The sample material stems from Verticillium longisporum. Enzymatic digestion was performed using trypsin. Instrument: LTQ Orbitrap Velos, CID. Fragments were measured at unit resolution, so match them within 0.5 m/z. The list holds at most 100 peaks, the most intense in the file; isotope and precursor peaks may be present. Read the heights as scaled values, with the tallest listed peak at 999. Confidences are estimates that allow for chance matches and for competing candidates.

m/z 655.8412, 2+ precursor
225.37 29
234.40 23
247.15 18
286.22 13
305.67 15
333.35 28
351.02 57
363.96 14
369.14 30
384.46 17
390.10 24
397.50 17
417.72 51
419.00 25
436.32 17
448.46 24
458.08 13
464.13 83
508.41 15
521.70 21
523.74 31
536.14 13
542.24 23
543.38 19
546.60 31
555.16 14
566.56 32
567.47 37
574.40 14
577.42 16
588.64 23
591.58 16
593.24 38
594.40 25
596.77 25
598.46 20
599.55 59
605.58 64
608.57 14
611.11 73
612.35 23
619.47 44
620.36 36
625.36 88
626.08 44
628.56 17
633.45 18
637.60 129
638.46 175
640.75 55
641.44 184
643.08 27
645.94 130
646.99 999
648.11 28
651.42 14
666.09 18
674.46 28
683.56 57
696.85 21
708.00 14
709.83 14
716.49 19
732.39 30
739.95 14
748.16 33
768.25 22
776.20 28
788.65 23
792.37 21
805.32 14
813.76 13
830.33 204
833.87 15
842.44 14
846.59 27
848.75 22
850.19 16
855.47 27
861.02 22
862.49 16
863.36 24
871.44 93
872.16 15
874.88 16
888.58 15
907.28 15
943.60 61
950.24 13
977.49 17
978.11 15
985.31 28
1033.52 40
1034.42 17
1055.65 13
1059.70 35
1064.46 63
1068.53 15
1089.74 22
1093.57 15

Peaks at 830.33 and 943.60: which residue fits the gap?
Gap of 113.27 observed, consistent with residue mass 113.08 for leucine or isoleucine (L/I).

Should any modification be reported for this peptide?
The answer is no.

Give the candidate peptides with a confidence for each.
1. QPAAIFSYAGASK	0.98

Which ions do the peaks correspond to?
234.40 y2, 464.13 b5-NH3 or y9-NH3(2+), 646.99 parent-H2O(2+), 683.56 y7, 830.33 y8, 943.60 y9, 1059.70 b11-H2O

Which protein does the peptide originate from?
laccase (BN1708_000644, A0A0G4LXT6), residues 340 to 352; it is shared, with other genes numbering 5.